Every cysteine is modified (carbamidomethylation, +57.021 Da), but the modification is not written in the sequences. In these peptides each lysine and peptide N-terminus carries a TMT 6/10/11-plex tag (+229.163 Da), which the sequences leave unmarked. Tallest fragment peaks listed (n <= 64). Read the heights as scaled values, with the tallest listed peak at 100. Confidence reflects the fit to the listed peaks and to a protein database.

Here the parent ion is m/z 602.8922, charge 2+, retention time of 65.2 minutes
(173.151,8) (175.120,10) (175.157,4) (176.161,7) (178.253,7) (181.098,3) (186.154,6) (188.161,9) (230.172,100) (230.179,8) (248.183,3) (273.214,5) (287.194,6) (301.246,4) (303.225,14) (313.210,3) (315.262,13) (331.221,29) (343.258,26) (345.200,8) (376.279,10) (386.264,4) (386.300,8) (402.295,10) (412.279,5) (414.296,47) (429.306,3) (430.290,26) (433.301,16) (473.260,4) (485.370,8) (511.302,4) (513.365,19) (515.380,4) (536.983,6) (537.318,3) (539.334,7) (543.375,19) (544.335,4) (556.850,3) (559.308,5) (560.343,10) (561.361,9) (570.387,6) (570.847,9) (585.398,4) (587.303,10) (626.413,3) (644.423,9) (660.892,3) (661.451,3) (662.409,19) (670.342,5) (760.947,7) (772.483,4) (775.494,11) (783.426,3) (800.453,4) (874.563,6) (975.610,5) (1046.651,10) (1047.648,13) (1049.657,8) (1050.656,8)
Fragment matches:
* 230.172 = intact tag
* 303.225 = a1
* 331.221 = b1
* 376.279 = y1
* 402.295 = a2
* 412.279 = b2-H2O
* 430.290 = b2
* 433.301 = y2
* 515.380 = a3
* 543.375 = b3
* 544.335 = y3-NH3
* 561.361 = y3
* 626.413 = b4-H2O
* 644.423 = b4
* 662.409 = y4
* 772.483 = b5
* 775.494 = y5
* 874.563 = y6
Plausible peptides:
1) TVLTQGK - 0.99
Mods: only the fixed ones
Molecular formula: C48[13C]8H99N11[15N]2O15
Theoretical neutral mass: 1203.7593 Da
Intensity explained: 45%
Bonds covered: 6 of 6
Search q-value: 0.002
Source protein: ABC transporter related (Dhaf_3134, B8G096)
Protein positions: 75-81
Neutral mass: 1203.770 Da

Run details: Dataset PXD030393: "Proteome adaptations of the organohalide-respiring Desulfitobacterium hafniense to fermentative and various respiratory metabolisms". organism=Desulfitobacterium hafniense DCB-2. Sample conditions: strain: DCB-2; material: cells; extract: OFF-Gel peptide fraction; fraction: 12. Digested with trypsin. Precursors were fragmented using HCD; instrument: Orbitrap Fusion Lumos.